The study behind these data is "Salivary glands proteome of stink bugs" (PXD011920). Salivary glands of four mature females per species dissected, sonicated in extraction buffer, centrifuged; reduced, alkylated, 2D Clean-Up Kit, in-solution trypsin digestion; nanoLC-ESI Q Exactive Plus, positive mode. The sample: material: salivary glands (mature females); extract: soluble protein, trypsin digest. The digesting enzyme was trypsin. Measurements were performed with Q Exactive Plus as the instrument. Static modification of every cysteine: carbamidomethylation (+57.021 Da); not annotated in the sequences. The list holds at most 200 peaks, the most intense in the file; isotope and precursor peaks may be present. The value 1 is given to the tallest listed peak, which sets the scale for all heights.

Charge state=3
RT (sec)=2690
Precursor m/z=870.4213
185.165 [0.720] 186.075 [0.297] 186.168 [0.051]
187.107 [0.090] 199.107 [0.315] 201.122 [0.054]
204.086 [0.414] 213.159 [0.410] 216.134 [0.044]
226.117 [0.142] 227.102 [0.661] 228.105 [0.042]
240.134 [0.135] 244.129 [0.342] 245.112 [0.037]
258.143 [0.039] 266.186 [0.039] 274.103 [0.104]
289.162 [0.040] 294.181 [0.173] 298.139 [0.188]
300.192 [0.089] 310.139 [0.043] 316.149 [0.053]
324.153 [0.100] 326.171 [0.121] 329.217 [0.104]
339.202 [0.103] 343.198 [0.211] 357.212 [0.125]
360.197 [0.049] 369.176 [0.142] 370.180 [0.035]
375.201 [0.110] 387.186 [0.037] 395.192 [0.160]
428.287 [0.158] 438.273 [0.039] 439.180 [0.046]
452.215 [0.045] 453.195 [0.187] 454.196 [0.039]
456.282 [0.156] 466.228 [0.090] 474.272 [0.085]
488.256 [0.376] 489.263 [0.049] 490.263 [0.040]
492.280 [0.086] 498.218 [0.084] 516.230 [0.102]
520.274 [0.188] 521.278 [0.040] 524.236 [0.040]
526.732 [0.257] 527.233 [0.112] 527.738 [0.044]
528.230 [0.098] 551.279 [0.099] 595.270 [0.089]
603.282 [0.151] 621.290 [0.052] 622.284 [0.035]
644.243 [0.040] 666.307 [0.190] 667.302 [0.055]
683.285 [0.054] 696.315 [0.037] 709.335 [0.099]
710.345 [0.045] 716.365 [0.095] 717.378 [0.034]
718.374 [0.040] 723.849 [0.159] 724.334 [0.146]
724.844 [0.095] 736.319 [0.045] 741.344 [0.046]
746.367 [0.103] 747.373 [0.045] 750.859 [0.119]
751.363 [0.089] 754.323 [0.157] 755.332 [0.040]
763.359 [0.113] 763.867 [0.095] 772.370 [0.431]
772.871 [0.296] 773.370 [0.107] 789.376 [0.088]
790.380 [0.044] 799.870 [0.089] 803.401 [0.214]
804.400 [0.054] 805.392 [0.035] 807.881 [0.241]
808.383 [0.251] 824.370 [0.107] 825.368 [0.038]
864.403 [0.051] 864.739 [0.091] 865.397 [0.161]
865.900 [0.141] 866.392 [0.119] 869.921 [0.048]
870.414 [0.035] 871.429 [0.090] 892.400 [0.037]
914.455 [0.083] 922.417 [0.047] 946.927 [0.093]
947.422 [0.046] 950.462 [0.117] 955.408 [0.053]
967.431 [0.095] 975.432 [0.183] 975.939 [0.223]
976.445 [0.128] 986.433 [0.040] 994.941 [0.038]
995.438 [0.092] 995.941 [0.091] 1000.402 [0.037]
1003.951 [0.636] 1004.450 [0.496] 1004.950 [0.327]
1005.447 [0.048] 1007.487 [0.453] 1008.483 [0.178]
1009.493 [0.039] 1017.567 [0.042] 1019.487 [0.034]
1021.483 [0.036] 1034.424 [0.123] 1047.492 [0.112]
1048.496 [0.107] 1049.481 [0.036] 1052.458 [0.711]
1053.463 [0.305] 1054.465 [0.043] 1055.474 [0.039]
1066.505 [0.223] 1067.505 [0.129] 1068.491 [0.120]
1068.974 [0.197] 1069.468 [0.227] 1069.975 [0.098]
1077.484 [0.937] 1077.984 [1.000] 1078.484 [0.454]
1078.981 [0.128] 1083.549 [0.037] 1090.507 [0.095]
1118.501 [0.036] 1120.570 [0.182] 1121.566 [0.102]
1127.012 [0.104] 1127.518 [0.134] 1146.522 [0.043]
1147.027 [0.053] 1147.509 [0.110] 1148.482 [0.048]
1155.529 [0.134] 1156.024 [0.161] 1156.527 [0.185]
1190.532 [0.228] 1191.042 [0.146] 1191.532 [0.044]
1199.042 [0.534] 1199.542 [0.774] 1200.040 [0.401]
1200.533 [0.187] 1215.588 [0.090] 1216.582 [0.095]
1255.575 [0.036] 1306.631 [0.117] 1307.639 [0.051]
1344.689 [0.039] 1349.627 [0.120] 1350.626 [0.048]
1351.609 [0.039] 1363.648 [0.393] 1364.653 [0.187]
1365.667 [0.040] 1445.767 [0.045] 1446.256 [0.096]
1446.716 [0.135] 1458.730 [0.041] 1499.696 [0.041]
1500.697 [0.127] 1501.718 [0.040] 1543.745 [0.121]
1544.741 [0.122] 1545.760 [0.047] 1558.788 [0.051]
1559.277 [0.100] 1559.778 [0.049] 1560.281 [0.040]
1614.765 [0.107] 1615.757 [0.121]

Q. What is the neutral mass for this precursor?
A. With 1.00728 as the proton mass, (m/z − 1.00728) × 3 = 2608.242 Da.

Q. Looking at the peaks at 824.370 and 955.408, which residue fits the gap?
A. The residue matching the gap of 131.038 is methionine (M), residue mass 131.040.

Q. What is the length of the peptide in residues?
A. The peptide is 23 residues long.

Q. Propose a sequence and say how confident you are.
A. SGEIEPQPEVPPPTVPMDYNWAR
Chance of being right: 0.90
Other contenders: none in contention

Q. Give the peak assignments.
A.
y_8 1052.458
y_13^2+ 772.370
y_8 isotope 1053.463
y_13^2+ isotope 772.871
y_8^2+ 526.732
b_10 1066.505
y_11-H2O^2+ 666.307
y_12^2+ 723.849
b_4-H2O 369.176
b_10 isotope 1067.505
y_13 isotope 1544.741
y_13 1543.745
y_11 1349.627
y_13-H2O^2+ 763.359
y_8^2+ isotope 527.233
y_18^2+ 1047.492
y_6 824.370
y_13^2+ 2nd isotope 773.370
b_3 274.103
b_5 516.230
y_5 709.335
b_9 967.431
parent-NH3^3+ 864.739
b_6-H2O 595.270
b_5-H2O 498.218
y_7 955.408
parent-H2O^3+ 864.403
y_11 isotope 1350.626
b_7 741.344
y_5 isotope 710.345
y_8^2+ 2nd isotope 527.738
b_11-NH3 1146.522
y_8 2nd isotope 1054.465
b_14 1458.730
y_8 3rd isotope 1055.474
y_6 isotope 825.368
b_4 387.186
b_10-NH3 1049.481
parent^3+ 870.414
b_4-H2O isotope 370.180

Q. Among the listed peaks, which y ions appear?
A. y5, y6, y7, y8, y11, y12, y13 and y18.

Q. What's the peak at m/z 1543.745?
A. At m/z 1543.745 the ion is y_13, which denotes the last 13 residues (PPPTVPMDYNWAR), charge 1+.

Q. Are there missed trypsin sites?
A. No missed sites.

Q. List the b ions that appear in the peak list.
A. b3, b4, b5, b7, b9, b10 and b14.